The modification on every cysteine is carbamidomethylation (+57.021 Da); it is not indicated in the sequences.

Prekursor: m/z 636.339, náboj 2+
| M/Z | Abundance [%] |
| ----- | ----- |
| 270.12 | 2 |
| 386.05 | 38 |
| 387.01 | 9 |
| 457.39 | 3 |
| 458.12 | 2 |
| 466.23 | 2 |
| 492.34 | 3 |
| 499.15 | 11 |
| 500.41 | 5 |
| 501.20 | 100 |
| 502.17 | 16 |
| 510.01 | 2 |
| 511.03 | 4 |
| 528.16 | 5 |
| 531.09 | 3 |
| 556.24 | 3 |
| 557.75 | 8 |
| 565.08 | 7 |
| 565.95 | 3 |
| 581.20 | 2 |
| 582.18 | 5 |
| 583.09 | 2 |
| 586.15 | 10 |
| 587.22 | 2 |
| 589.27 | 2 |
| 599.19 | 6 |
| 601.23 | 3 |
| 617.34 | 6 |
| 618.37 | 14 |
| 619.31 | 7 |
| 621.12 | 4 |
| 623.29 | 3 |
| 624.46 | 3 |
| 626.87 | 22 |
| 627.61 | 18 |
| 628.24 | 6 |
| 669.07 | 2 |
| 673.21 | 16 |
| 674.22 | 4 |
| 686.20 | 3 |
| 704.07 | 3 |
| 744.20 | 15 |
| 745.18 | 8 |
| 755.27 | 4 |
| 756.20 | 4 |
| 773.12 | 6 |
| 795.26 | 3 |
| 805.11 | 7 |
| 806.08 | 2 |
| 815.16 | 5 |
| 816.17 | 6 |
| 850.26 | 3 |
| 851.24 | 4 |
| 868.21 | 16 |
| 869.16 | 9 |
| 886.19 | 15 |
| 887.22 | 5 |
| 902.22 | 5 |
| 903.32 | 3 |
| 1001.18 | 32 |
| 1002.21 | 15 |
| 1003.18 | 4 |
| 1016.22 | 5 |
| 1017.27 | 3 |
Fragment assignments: 386.05 y3, 387.01 y3 13C, 499.15 y4, 511.03 b6-17, 528.16 b6, 581.20 b7-18, 582.18 b7-17, 583.09 b7-17 13C, 586.15 y5, 587.22 y5 13C, 599.19 b7, 669.07 b8-17, 673.21 y6, 674.22 y6 13C, 686.20 b8, 744.20 y7, 755.27 b9-18, 756.20 b9-17, 868.21 b10-18, 869.16 b10-18 13C, 886.19 b10, 887.22 b10 13C, 902.22 y9, 903.32 y9 13C
Proposed sequence: AALNSAASSLPNR
Confidence in the match: almost certain, 99%
Other candidates: nothing close
PTMs: none; Precursor neutral mass: 1270.663 Da; Residues the ladder does not order: A1-N4, S5-A6, P11-R13

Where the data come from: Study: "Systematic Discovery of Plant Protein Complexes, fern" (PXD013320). The biological source of the sample is Ceratopteris richardii. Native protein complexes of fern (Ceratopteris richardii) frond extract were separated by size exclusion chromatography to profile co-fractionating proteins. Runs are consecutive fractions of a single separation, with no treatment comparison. The sample was digested using trypsin. Spectra from Orbitrap Fusion. Fragment m/z values are accurate only to about 0.5.